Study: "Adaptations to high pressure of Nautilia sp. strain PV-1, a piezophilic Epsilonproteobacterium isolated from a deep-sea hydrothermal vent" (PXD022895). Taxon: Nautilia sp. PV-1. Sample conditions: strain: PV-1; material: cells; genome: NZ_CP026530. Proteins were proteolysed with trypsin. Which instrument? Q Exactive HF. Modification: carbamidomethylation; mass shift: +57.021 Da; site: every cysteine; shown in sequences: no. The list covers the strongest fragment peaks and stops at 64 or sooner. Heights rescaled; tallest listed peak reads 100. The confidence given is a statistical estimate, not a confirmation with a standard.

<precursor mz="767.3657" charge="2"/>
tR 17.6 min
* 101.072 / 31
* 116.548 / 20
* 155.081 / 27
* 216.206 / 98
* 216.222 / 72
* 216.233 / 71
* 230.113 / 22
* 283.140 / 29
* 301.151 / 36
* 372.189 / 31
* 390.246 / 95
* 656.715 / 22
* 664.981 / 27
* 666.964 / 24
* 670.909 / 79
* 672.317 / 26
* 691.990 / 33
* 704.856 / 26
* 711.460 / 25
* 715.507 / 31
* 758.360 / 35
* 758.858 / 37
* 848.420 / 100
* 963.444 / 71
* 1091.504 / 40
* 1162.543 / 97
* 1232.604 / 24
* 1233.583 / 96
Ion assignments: Imm-Q 101.072, b2-H2O 155.081, int TQ 230.113, b3-H2O 283.140, b3 301.151, b4 372.189, y3 390.246, y13-H2O++ 672.317, p-H2O++ 758.360, p-NH3++ 758.858, y8 848.420, y9 963.444, y10 1091.504, y11 1162.543, y12 1233.583
Proposed sequence: ATQAAQDGQSADSRK
Posterior probability: 0.90
Modifications: none
Chemical formula: C59H100N22O26
Calculated mass: 1532.7179 Da
Error: -0.7 ppm
Intensity explained: 58%
Bond coverage: 6 of 14
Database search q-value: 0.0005